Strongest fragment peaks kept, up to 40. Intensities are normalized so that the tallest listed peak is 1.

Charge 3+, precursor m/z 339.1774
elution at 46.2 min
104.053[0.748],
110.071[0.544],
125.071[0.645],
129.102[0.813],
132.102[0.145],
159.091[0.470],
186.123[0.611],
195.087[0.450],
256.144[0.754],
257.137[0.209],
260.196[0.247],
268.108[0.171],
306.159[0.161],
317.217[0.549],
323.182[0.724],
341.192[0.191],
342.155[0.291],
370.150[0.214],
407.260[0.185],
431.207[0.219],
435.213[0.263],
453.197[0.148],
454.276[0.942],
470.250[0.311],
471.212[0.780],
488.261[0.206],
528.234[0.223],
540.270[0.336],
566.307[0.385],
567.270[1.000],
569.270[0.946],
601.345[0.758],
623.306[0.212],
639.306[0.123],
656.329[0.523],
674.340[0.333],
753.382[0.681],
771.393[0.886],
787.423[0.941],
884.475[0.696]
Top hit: MPWFHGKI, probability 99%
Theoretical neutral mass: 1014.5109 Da
Error: -0.6 ppm
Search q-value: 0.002
Stretches of unproven order: none
Ions assigned: {"132.102": "y1", "260.196": "y2", "317.217": "y3", "454.276": "y4", "601.345": "y5", "787.423": "y6", "884.475": "y7", "323.182": "int HGK", "342.155": "int FHG", "431.207": "int PWF", "470.250": "int FHGK", "471.212": "int WFH", "528.234": "int WFHG", "753.382": "int PWFHGK", "104.053": "imm(M)", "110.071": "imm(H)", "159.091": "imm(W)"}

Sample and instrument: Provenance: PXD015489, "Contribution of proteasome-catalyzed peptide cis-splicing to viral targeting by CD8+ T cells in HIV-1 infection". Sample: Homo sapiens. Conditions of this sample: strain: C8166; material: T cell line cells; treatment: uninfected; extract: HLA class I-bound peptides (W6/32 immunoprecipitation). The workflow contained no protease digestion step. The instrument in this experiment was Orbitrap Fusion Lumos.